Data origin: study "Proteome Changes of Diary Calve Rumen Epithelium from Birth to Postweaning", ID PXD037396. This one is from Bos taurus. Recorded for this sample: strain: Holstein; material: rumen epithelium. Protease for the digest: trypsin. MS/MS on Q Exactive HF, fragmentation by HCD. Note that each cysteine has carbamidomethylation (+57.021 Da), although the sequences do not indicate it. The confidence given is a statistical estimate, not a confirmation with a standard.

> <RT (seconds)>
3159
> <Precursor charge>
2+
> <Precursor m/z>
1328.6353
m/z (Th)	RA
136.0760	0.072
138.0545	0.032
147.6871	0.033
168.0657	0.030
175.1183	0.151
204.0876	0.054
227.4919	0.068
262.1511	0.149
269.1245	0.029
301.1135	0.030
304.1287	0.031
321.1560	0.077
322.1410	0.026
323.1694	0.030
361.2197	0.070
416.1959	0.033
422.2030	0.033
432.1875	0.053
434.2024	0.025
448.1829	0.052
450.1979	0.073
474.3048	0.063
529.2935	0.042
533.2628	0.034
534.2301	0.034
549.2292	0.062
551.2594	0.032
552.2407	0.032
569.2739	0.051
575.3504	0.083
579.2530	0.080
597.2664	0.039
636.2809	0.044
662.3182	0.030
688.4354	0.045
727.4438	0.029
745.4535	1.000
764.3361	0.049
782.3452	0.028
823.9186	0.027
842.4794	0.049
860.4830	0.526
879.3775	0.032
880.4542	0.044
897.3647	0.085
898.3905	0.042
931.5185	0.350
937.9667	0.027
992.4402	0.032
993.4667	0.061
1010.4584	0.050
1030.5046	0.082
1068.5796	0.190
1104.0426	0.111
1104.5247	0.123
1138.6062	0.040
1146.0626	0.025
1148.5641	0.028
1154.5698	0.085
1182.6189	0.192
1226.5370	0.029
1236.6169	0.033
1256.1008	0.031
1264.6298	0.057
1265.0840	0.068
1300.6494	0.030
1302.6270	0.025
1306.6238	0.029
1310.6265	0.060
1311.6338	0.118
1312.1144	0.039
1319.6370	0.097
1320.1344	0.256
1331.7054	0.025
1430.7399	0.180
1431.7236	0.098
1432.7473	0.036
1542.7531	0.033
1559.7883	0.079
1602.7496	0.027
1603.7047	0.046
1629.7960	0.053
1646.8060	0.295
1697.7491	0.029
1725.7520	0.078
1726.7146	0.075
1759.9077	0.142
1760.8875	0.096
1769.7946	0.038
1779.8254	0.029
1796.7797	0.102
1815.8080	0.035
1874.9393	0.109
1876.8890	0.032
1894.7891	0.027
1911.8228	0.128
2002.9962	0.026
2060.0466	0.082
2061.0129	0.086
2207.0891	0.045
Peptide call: GAGYTFGQDISETFNHAN[Deamidated]GLTLVSR - 0.99
Chemical formula: C116H174N32O40
Neutral mass: 2655.256 Da
Residues whose order the peaks leave open: G1-A2, G3-Y4, T13-F14
Fragment assignments: {"175.1183": "y(1)+", "262.1511": "y(2)+", "361.2197": "y(3)+", "474.3048": "y(4)+", "575.3504": "y(5)+", "688.4354": "y(6)+", "745.4535": "y(7)+", "860.4830": "y(8)+", "931.5185": "y(9)+", "1068.5796": "y(10)+", "1182.6189": "y(11)+", "1430.7399": "y(13)+", "1559.7883": "y(14)+", "1646.8060": "y(15)+", "823.9186": "y(15)++", "1759.9077": "y(16)+", "880.4542": "y(16)++", "1874.9393": "y(17)+", "937.9667": "y(17)++", "2002.9962": "y(18)+", "1030.5046": "y(19)++", "2207.0891": "y(20)+", "1104.0426": "y(20)++", "1154.5698": "y(21)++", "1264.6298": "y(23)++", "450.1979": "b(5)+", "597.2664": "b(6)+", "782.3452": "b(8)+", "897.3647": "b(9)+", "1010.4584": "b(10)+", "1226.5370": "b(12)+", "1725.7520": "b(16)+", "1796.7797": "b(17)+", "1911.8228": "b(18)+", "727.4438": "y(7)-H2O+", "842.4794": "y(8)-H2O+", "1542.7531": "y(14)-NH3+", "1629.7960": "y(15)-NH3+", "993.4667": "y(18)-NH3++", "1146.0626": "y(21)-NH3++", "1256.1008": "y(23)-NH3++", "432.1875": "b(5)-H2O+", "579.2530": "b(6)-H2O+", "636.2809": "b(7)-H2O+", "764.3361": "b(8)-H2O+", "879.3775": "b(9)-H2O+", "992.4402": "b(10)-H2O+", "1894.7891": "b(18)-NH3+", "422.2030": "a(5)+", "569.2739": "a(6)+", "1697.7491": "a(16)+", "1319.6370": "parent-H2O++", "1320.1344": "parent-NH3++", "301.1135": "internal-GQD", "304.1287": "internal-GYT-H2O", "322.1410": "internal-GYT", "434.2024": "internal-TFGQ", "448.1829": "internal-FGQD", "136.0760": "imm Y"}